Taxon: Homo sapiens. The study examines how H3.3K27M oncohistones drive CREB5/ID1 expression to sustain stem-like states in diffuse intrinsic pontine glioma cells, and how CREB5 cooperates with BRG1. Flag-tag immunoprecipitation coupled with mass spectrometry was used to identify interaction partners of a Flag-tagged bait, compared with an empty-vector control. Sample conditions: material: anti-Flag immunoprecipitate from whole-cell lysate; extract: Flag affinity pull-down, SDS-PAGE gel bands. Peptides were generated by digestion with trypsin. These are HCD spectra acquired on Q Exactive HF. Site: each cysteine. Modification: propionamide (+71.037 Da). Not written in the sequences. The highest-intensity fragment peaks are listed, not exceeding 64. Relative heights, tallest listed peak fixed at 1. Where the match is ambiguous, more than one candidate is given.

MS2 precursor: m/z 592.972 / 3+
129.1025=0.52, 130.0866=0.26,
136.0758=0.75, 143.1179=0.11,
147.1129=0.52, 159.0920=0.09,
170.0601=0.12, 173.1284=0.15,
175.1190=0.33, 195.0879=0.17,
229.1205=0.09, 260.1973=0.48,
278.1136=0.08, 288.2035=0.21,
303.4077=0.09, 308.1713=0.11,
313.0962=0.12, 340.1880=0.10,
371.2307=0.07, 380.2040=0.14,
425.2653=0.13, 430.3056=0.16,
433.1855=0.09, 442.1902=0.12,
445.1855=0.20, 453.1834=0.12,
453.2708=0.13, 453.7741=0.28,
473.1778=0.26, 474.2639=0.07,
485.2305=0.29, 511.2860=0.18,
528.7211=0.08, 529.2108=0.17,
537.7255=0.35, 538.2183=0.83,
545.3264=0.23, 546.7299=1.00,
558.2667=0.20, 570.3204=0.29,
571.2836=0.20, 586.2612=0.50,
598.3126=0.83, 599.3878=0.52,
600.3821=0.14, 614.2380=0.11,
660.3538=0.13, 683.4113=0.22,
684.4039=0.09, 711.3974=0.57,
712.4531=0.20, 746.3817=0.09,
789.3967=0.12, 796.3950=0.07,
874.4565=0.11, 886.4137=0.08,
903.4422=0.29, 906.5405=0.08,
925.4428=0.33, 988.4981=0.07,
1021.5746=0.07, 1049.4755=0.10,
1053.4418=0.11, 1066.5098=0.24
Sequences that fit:
#1 RGPCIIYNEDN[+0.9840]GIIK - very strong
Mods: deamidation on N11 | Chemical formula: C77H125N21O25S | Monoisotopic mass: 1775.8876 Da | Share of listed intensity explained: 40% | Bond coverage: 10 of 14 | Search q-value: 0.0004 | From protein: Large ribosomal subunit protein uL4 (RPL4, P36578) | Protein positions: 205-219 | Neutral mass: 1775.894 Da | Order not shown by the fragments: R1-C4, G12-I13
Annotation: y1 147.1129, y2 260.1973, y4 430.3056, y5 545.3264, y6 660.3538, y7 789.3967, y8 903.4422, y9 1066.5098, b4 485.2305, b5 598.3126, b6 711.3974, b7 874.4565, b8 988.4981, y1-H2O 129.1025, y1-NH3 130.0866, y8-NH3 886.4137, y9-NH3 1049.4755, a5 570.3204, immonium Y 136.0758